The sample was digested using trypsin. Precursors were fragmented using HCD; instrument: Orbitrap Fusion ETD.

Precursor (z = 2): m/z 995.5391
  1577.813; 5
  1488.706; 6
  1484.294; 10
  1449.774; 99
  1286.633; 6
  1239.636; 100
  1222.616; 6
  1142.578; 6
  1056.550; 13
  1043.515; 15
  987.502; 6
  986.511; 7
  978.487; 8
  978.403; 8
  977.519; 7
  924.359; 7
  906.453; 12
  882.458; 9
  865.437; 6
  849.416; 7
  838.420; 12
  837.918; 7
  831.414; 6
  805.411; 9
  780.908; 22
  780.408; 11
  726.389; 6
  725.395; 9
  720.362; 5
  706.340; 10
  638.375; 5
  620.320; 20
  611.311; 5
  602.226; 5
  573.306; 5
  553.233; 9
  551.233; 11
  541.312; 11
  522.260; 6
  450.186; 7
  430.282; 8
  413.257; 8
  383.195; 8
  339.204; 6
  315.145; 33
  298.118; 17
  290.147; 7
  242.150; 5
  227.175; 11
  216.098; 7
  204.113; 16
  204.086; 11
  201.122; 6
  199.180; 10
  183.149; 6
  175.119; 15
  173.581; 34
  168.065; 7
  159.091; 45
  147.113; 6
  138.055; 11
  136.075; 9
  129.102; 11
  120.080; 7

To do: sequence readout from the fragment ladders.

The precursor ion (m/z 995.5391, charge 2+) has a neutral mass of 1989.064 Da.

Starting from water plus a proton (19.018), the y series reads from the C-terminus:
y1 175.119: +156.101 = R
y2 290.147: +115.028 = D
y 706.340: +416.193 = residues not identified by this step
y 805.411: +99.071 = V
y 906.453: +101.042 = T
y 1043.515: +137.062 = H
y 1142.578: +99.063 = V
y 1239.636: +97.058 = P
y 1449.774: +210.138 = a gap, perhaps L/I + P
y 1577.813: +128.039 = Q
Last y ion to whole peptide (MH+): 412.26 = residues not identified by this step

b series, read from the N-terminus, beginning at a proton (1.007):
b2 227.175: +226.168 = a mass that would fit L/I + L/I
b3 413.257: +186.082 = W
b4 541.312: +128.055 = Q
b5 638.375: +97.063 = P

Across the two ladders, b 638.375 to the complement of y 1239.636: 113.07 = L/I

From these steps alone: (226.168 Da)WQPLPVHTV(416.193 Da)DR. I and L are not distinguished.

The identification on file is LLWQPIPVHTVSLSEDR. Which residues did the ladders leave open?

226.168 = LL (calculated 226.168)
416.193 = SLSE (calculated 416.191)
Peptide mass: 1989.068 Da (calculated).

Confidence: secure, 99%
Annotated peaks:
- 159.091: immonium W
- 175.119: y(1)+
- 199.180: a(2)+
- 201.122: TV internal
- 227.175: b(2)+
- 290.147: y(2)+
- 315.145: WQ internal
- 339.204: QPI internal
- 413.257: b(3)+
- 522.260: y(9)++
- 541.312: b(4)+
- 611.311: y(11)-H2O++
- 620.320: y(11)++
- 638.375: b(5)+
- 706.340: y(6)+
- 725.395: y(13)++
- 780.408: y(14)-H2O++
- 780.908: y(14)-NH3++
- 805.411: y(7)+
- 882.458: y(15)++
- 906.453: y(8)+
- 1043.515: y(9)+
- 1142.578: y(10)+
- 1222.616: y(11)-NH3+
- 1239.636: y(11)+
- 1449.774: y(13)+
- 1577.813: y(14)+